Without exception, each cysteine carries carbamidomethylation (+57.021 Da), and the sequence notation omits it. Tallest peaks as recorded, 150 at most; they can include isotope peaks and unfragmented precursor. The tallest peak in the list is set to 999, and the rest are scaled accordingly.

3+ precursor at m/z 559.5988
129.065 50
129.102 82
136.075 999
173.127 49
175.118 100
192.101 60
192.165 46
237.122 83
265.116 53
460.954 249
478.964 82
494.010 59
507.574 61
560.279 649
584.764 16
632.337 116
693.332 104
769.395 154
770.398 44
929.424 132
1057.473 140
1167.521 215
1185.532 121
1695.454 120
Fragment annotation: y1 +R (175.118), y5 (632.337), y6 +H (769.395), y7 +C (929.424), y8 +Q (1057.473), y9 +Q (1185.532), y11++ +TV (693.332), b2 +GA (129.065), y9-H2O (1167.521), y9-NH3++ (584.764), int. YT-CO (237.122), int. YT (265.116), immonium Y (136.075), y6 isotope (770.398)
Putative IDs:
#1 GAYTVQQCHTNIER - very high, 99%
Molecular formula: C69H109N23O24S; Mass error: +0.5 ppm; Bonds covered: 8 of 13; Protein: Uncharacterized protein (GSPATT00020741001, A0DVM1); Residues: 275-288; Measured neutral mass: 1675.775 Da; Order not fixed by the main ion series: G1-A2, T4-V5, T10-E13

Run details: The biological material was derived from Paramecium tetraurelia. The digest was prepared with trypsin. Instrument used: timsTOF Pro 2.